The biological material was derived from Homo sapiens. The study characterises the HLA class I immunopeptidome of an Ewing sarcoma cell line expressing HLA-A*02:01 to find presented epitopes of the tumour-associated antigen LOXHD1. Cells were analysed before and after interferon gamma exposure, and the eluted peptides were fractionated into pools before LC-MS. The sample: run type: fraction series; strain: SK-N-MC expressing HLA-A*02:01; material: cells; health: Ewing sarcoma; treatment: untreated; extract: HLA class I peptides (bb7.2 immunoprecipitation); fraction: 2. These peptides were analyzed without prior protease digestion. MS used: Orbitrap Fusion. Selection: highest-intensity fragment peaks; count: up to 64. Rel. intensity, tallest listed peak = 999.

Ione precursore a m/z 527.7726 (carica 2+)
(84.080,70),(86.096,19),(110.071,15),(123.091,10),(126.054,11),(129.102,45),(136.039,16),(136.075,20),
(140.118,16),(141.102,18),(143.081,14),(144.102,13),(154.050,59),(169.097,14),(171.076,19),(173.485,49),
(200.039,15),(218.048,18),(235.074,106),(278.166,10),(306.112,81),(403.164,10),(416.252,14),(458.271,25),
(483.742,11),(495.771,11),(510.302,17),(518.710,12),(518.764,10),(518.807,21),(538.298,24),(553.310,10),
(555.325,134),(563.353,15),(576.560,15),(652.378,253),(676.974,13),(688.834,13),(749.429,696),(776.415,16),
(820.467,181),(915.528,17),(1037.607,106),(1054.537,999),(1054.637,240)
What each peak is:
| m/z | ion |
|---|---|
| 141.102 | internal AP-CO |
| 169.097 | internal AP |
| 171.076 | b2-CH4SO |
| 235.074 | b2 |
| 278.166 | y5²⁺ |
| 306.112 | b3 |
| 403.164 | b4 |
| 458.271 | y4 |
| 495.771 | p-CH4SO²⁺ |
| 518.764 | p-H2O²⁺ |
| 538.298 | y5-NH3 |
| 555.325 | y5 |
| 652.378 | y6 |
| 749.429 | y7 |
| 820.467 | y8 |
| 1054.537 | p |
Matches:
1. SM[Oxidation]APPPPRSV | 0.99
Calculated mass: 1053.5277 Da | Share of listed intensity explained: 74% | Bond coverage: 5 of 9 | Source protein: E3 ubiquitin-protein ligase Hakai (CBLL1, Q75N03) | Protein positions: 268-277 | Protein's organism: Homo sapiens | Precursor neutral mass: 1053.531 Da